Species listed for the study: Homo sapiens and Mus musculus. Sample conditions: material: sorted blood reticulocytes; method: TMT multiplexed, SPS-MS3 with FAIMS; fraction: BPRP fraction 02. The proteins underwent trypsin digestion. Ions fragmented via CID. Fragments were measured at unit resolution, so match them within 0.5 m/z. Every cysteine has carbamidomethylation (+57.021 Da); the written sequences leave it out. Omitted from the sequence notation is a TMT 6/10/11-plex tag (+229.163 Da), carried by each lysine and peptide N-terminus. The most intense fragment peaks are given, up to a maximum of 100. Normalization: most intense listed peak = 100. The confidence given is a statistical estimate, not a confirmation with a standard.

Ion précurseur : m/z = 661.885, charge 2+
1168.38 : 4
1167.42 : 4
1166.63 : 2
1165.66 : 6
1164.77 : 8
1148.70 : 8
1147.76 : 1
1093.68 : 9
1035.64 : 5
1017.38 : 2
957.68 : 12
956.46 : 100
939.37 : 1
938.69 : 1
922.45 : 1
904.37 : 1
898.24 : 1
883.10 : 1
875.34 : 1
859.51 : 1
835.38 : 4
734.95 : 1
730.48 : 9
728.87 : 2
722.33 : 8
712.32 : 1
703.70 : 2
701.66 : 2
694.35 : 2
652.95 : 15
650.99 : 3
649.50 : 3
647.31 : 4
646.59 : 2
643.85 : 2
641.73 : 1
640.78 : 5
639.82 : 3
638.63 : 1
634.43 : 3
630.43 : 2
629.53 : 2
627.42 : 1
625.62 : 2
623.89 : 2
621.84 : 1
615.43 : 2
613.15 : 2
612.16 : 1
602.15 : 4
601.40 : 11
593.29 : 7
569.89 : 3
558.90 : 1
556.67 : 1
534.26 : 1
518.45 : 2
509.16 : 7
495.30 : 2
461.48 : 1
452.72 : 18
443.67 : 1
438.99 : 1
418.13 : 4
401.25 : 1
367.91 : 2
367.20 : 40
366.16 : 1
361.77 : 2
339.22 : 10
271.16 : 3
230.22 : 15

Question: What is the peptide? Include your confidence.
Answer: HPEELSLLR
How sure: 99%

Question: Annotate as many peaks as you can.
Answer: 601.40 -> y(5)+, 730.48 -> y(6)+ +E, 956.46 -> y(8)+ +PE, 367.20 -> b(1)+ +H, 593.29 -> b(3)+ +PE, 722.33 -> b(4)+ +E, 835.38 -> b(5)+ +L, 1035.64 -> b(7)+ +SL, 1148.70 -> b(8)+ +L, 271.16 -> y(2)-NH3+, 452.72 -> b(6)-H2O++, 339.22 -> a(1)+, 652.95 -> p-H2O++

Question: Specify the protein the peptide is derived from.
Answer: Fermitin family homolog 3 (FERMT3, Q86UX7, Homo sapiens), residues 135 to 143 (other genes whose proteins hold it: 1).

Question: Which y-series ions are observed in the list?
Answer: y5, y6 and y8.

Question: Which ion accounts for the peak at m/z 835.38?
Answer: For m/z 835.38, the assignment is b(5)+: the first 5 residues (HPEEL), charge 1+.